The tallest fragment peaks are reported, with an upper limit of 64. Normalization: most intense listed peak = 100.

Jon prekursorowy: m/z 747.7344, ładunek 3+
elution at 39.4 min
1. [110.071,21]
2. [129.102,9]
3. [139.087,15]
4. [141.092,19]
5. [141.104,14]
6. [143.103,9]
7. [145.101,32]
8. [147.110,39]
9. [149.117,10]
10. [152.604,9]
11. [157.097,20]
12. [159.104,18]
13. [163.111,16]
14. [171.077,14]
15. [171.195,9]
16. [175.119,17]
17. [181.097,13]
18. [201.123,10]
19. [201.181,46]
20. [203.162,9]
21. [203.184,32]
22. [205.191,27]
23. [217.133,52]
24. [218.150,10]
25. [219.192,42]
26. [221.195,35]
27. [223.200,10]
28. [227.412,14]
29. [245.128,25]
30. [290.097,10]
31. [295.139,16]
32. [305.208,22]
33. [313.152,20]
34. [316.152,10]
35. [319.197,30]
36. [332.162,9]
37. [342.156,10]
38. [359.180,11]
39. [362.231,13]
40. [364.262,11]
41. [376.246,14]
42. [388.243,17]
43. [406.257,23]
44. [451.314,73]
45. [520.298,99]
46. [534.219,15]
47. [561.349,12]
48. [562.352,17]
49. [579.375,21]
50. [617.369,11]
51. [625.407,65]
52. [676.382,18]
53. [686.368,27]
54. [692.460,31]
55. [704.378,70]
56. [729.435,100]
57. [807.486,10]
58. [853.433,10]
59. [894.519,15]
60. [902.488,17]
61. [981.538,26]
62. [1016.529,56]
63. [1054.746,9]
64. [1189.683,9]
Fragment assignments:
b2 520.298
y1 451.314
b4 704.378
b7 1016.529
y3 692.460
b4-H2O 686.368
y6 981.538
b1 406.257
y2 579.375
int PTN 313.152
y2-NH3 562.352
b6 902.488
int PTN-H2O 295.139
y5 894.519
int PFSSD 534.219
int SDL 316.152
int SSD 290.097
y4 807.486
int PFS 332.162
Rank 1: [iTRAQ8plex]-TNPSPTNPFSSDLQK[iTRAQ8plex] 99%
Mods: an iTRAQ 8-plex tag on the N-terminus and an iTRAQ 8-plex tag on K15
Theoretical neutral mass: 2240.1898 Da
Error: -3.8 ppm
Observed mass: 2240.181 Da

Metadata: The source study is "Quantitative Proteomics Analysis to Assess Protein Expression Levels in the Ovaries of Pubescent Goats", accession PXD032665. The specimen is from Capra hircus. Experimental condition: strain: Anhui white goat; material: ovary; itraq mix: prepubertal and pubertal ovaries. The peptides result from digestion with trypsin. The data come from Q Exactive HF.